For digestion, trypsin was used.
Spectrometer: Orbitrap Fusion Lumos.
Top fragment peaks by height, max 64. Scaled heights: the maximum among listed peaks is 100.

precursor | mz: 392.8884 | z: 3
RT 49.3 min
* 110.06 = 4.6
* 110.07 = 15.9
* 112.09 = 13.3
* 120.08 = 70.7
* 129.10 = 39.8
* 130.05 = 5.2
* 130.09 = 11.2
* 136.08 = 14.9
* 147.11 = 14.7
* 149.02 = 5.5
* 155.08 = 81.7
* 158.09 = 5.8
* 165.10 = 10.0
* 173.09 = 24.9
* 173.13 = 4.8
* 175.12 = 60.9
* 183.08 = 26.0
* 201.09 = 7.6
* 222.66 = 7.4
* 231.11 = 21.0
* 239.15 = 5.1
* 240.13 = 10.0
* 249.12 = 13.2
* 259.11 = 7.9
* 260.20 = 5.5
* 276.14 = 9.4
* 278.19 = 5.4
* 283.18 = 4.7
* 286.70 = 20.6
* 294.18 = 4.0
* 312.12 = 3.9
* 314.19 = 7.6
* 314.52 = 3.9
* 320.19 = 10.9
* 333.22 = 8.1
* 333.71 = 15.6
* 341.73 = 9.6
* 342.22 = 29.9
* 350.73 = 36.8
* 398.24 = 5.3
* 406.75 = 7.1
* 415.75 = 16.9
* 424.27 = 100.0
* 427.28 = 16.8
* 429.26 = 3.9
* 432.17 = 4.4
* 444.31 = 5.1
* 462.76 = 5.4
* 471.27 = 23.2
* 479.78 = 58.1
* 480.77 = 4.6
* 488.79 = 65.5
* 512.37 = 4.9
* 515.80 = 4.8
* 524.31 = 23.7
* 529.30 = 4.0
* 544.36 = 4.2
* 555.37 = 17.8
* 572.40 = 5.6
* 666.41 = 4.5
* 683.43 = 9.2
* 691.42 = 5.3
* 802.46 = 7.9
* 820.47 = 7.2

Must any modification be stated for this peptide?
None to report.

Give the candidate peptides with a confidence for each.
  EAEFQKLRR (confidence 99%)

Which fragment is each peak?
imm(R-NH3) (112.09); imm(F) (120.08); y1-NH3 (158.09); a2 (173.09); y1 (175.12); b2-H2O (183.08); b2 (201.09); y3²⁺ (222.66); int. FQ (276.14); y4-NH3²⁺ (278.19); y6³⁺ (283.18); y4²⁺ (286.70); b3-H2O (312.12); y2-NH3 (314.19); y5-NH3²⁺ (342.22); y5²⁺ (350.73); y6-NH3²⁺ (415.75); y6²⁺ (424.27); y3-NH3 (427.28); y3 (444.31); y7-H2O²⁺ (479.78); y7²⁺ (488.79); y8-NH3²⁺ (515.80); y8²⁺ (524.31); y4-NH3 (555.37); y4 (572.40); y5-NH3 (683.43)